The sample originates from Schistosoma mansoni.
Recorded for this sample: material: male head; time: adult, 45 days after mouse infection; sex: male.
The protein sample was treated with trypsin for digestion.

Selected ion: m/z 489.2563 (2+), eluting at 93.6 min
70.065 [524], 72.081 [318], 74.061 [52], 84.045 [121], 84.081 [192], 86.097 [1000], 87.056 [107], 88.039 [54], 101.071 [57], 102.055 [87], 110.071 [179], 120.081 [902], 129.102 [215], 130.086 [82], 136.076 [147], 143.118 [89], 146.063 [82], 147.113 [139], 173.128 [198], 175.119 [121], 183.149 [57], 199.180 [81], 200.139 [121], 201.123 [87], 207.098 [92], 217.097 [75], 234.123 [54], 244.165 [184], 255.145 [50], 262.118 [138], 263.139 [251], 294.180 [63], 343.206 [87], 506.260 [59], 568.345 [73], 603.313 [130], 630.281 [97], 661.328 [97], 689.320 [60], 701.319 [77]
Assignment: FNIPPDFK
Conf.: almost certain
PTMs: none
Error: -3.9 ppm
Share of listed intensity explained: 55%
Bonds covered: 5 of 7
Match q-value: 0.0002
Protein: V-type proton ATPase subunit C (A0A3Q0KVA0)
Peak assignments: imm. L/I = 86.097, imm. F = 120.081, imm. P = 70.065, y1-H2O = 129.102, imm. K-NH3 = 84.081, y1 = 147.113, b2 = 262.118, y5 = 603.313, imm. N = 87.056, y1-NH3 = 130.086, y2 = 294.180, y4 = 506.260, imm. D = 88.039, a2 = 234.123